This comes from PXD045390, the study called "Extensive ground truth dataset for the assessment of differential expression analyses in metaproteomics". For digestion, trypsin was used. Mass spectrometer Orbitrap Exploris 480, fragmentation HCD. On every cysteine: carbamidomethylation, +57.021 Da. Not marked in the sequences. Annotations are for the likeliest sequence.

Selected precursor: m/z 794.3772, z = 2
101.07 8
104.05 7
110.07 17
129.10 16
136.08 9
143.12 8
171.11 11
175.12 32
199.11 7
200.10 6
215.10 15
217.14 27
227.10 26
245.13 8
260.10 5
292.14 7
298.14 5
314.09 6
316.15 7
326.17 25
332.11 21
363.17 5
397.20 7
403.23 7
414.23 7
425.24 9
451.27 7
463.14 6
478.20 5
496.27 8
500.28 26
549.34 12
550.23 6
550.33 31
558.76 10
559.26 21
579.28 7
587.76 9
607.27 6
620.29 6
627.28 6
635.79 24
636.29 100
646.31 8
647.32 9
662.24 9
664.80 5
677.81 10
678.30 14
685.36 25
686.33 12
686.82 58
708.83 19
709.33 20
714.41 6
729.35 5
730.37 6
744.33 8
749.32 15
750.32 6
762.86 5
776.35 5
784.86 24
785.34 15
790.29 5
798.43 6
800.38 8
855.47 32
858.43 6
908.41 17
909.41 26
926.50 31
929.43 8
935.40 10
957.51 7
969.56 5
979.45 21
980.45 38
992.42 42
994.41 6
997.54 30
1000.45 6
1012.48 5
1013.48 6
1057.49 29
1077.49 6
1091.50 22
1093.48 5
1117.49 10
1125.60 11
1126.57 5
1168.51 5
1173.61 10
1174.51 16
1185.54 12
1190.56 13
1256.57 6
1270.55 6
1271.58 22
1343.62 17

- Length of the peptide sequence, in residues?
  It contains 15 residues.

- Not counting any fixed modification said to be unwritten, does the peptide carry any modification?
  No modification to report.

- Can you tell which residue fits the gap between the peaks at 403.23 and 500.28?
  The gap equals 97.05 and corresponds to proline (P), which has a residue mass of 97.05.

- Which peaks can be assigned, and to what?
  175.12: y1 +R
403.23: y3 +ID
500.28: y4 +P
685.36: y6 +GQ
798.43: y7 +L
855.47: y8 +G
926.50: y9 +A
997.54: y10 +A
1125.60: y11 +Q
686.33: y13 2+ +DM
332.11: b3 +DTD
463.14: b4 +M
662.24: b6 +QA
790.29: b8 +AG
1185.54: b12
677.81: y13-NH3 2+
314.09: b3-H2O
1168.51: b12-NH3
200.10: int. AAG
326.17: int. PID
101.07: immonium Q
104.05: immonium M

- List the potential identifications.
  DTDMQAAGLGQPIDR
Conf.: confident
Close rivals: none
Probably co-isolated: VAPEVVGWAQCQDK [z=2] - b2 171.11, b5 496.27, y4 550.23, y6 749.32, y7 935.40, y8 992.42, y10 1190.56